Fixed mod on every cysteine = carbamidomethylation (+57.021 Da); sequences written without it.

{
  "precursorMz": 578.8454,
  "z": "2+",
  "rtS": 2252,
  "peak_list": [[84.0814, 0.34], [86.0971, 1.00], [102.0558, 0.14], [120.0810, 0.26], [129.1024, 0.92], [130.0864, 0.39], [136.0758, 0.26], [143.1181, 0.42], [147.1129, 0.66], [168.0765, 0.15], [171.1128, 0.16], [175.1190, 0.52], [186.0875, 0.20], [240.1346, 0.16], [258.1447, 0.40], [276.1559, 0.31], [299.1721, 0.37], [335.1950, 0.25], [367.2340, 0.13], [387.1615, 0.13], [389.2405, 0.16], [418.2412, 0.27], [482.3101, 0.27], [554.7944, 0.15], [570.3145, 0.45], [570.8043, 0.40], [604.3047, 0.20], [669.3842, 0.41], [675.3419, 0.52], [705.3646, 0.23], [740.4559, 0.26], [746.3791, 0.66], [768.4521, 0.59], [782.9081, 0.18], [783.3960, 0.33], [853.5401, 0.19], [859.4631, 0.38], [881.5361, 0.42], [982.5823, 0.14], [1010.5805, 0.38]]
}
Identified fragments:
  86.0971 imm(L/I)
  129.1024 y1-H2O
  147.1129 y1
  768.4521 b6
  881.5361 b7
  669.3842 b5
  258.1447 y2-H2O
  130.0864 y1-NH3
  1010.5805 b8
  84.0814 imm(K-NH3)
  276.1559 y2
  740.4559 a6
  335.1950 b5 2+
  853.5401 a7
  389.2405 y3
  982.5823 a8
  102.0558 imm(E)
Plausible peptides:
1. WRVVQVLEK	confident
Mods: none
Theoretical neutral mass: 1155.6764 Da
Error: -0.2 ppm
Share of listed intensity explained: 51%
Bonds covered: 4 of 8
Protein match: Small ribosomal subunit protein uS17 (rpsQ, Q0RRR2)
Residues: 95-103
Species: Frankia alni
Neutral mass: 1155.676 Da
Order not fixed by the main ion series: W1-Q5

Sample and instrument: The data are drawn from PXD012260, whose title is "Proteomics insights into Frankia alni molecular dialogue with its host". The analysed material came from Frankia alni ACN14a. Proteins briefly run into SDS-PAGE, excised as a single band, trypsin-digested; peptides analysed by nanoLC-MS/MS on a Q Exactive HF. Experimental condition: strain: ACN14a. Proteins were subjected to digestion with trypsin.